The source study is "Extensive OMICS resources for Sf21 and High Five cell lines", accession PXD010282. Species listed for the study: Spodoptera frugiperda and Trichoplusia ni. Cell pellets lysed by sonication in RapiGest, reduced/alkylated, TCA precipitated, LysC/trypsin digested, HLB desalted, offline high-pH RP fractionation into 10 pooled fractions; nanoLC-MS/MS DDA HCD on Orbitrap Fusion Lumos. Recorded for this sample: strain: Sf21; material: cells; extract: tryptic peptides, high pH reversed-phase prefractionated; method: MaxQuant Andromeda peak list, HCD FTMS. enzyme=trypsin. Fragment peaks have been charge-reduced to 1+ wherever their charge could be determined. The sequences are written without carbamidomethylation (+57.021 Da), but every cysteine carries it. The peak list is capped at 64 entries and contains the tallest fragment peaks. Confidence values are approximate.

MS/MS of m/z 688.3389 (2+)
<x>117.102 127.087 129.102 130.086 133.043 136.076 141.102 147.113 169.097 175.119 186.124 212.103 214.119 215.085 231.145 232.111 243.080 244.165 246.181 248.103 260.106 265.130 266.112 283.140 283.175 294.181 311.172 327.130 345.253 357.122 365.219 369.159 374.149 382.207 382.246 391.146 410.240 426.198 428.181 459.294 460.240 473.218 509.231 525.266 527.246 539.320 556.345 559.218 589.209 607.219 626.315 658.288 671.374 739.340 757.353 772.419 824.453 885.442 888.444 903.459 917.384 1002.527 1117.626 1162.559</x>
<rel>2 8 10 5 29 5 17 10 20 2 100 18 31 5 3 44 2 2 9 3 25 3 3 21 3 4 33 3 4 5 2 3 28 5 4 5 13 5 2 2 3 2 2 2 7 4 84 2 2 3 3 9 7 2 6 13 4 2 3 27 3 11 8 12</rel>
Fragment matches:
129.102 y1-H2O
130.086 y1-NH3
133.043 imm C(cam)
147.113 y1
186.124 a2
212.103 internal PN
214.119 b2
232.111 internal VC-CO
246.181 y2
260.106 internal VC
311.172 internal PNV
327.130 internal DPN
345.253 y3
357.122 b3-NH3
374.149 b3
391.146 internal CVM
410.240 internal PNVV
426.198 internal DPNV
428.181 internal TDPN
459.294 y4
473.218 b4
539.320 y5-NH3
556.345 y5
671.374 y6
772.419 y7
885.442 y8-H2O
903.459 y8
917.384 b8
1002.527 y9
1162.559 y10
Peptide call: NVCVMTDPNVVK [99%]
Mods: only the fixed ones; Theoretical neutral mass: 1374.6636 Da; Error: -0.2 ppm; Explained intensity: 76%; Bond coverage: 10 of 11; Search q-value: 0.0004; Measured neutral mass: 1374.663 Da; Order taken from the database: N1-V2